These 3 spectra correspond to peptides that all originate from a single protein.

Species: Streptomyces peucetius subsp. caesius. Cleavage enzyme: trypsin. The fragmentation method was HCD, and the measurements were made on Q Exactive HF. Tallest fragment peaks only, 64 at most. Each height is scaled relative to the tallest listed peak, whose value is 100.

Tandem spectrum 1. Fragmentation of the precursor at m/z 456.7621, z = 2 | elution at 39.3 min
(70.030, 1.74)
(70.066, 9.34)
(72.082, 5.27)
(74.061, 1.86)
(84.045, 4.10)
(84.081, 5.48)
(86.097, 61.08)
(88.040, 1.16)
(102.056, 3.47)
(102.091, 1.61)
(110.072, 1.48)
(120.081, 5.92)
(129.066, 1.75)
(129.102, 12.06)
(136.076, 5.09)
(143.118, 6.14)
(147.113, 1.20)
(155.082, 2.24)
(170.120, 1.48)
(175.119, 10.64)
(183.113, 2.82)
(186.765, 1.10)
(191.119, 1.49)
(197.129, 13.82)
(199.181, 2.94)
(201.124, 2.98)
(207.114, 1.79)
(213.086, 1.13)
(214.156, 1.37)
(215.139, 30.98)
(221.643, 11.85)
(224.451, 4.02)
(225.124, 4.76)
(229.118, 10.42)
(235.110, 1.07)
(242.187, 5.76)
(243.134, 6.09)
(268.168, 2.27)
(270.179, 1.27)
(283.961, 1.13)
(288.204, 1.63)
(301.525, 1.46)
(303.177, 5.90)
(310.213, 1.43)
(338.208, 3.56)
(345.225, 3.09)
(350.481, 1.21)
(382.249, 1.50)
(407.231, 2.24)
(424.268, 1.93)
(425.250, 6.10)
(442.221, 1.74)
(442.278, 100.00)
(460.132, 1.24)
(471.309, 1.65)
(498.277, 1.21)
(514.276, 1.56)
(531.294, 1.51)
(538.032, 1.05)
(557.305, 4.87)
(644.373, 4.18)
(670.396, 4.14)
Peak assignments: {"70.066": "P immonium", "84.045": "E-H2O immonium", "86.097": "L/I immonium", "88.040": "D immonium", "102.056": "a1", "155.082": "internal PG", "175.119": "y1", "201.124": "internal LD-CO", "213.086": "internal DP", "215.139": "a2", "221.643": "y4^2+", "225.124": "b2-H2O", "229.118": "internal LD", "243.134": "b2", "268.168": "internal PGL", "288.204": "y2", "338.208": "b3-H2O", "345.225": "y3", "424.268": "y4-H2O", "425.250": "y4-NH3", "442.278": "y4", "557.305": "y5"}
Candidate: ELLDPGLR
Confidence in the match: 99%
Alternative assignments: none close

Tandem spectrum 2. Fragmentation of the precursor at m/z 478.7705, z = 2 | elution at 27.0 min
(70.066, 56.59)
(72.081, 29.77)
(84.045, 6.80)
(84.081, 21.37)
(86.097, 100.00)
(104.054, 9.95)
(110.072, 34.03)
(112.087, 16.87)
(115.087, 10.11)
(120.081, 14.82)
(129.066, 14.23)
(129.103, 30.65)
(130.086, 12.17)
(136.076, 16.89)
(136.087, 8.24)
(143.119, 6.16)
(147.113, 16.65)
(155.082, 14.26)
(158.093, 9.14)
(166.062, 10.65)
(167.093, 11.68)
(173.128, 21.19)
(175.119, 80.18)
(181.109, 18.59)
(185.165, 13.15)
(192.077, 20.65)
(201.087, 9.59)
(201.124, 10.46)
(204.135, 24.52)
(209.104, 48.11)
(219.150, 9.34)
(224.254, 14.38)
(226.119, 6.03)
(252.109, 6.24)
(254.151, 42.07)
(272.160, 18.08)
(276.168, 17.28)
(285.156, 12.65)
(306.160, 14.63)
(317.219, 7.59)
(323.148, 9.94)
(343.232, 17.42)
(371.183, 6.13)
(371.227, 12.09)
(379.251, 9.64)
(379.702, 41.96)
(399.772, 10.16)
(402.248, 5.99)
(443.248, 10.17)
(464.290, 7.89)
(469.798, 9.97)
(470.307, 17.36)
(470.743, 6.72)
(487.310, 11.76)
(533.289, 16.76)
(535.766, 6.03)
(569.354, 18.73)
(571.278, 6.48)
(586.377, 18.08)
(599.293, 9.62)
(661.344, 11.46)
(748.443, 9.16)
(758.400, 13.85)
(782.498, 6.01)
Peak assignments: {"72.081": "V immonium", "84.081": "K-NH3 immonium", "86.097": "L/I immonium", "110.072": "H immonium", "120.081": "F immonium", "129.103": "y1-H2O", "130.086": "y1-NH3", "147.113": "y1", "181.109": "a2", "204.135": "y2", "209.104": "b2", "285.156": "internal NAV", "317.219": "y3", "323.148": "b3", "443.248": "y8^2+", "464.290": "y4", "748.443": "y7"}
Candidate: AHNAVFLGK
Confidence in the match: 99%
Alternative assignments: none close

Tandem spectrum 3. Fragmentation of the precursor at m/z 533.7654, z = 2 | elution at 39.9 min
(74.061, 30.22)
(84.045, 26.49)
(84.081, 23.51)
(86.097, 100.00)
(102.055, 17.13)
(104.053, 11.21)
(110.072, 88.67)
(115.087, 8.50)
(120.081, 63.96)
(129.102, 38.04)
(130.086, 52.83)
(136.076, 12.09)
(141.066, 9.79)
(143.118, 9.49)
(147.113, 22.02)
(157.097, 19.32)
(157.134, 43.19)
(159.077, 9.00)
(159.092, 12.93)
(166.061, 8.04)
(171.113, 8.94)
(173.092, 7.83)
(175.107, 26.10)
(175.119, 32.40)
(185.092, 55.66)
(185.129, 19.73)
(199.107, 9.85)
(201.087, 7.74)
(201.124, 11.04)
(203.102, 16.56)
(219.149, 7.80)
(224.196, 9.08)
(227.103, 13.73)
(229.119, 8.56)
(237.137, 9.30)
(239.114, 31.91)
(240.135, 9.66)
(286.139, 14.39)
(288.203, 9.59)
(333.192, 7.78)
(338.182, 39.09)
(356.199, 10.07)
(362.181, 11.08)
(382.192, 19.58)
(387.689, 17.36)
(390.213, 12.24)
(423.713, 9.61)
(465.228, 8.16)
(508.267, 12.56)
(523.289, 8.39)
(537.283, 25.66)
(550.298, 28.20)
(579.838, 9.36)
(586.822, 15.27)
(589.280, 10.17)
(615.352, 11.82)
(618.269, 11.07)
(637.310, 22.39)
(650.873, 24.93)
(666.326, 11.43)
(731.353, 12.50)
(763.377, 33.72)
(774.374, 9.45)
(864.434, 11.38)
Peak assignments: {"74.061": "a1", "84.045": "E-H2O immonium", "84.081": "K-NH3 immonium", "102.055": "E immonium", "120.081": "F immonium", "129.102": "y1-H2O", "130.086": "y1-NH3", "147.113": "y1", "159.092": "W immonium", "175.107": "a2", "185.092": "b2-H2O", "203.102": "b2", "286.139": "b3-H2O", "333.192": "y2", "382.192": "y6^2+", "390.213": "y3", "423.713": "y7-H2O^2+", "537.283": "y4", "666.326": "y5", "763.377": "y6"}
Candidate: TTTPEFGWK
Confidence in the match: 99%
Alternative assignments: none close

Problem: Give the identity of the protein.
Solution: Amidase (OGH68_12845, A0ABY6I5K7).

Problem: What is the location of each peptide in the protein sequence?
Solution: AHNAVFLGK (116-124), TTTPEFGWK (125-133), ELLDPGLR (331-338).

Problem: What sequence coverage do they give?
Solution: Together they cover 26 out of 461 residues (6%).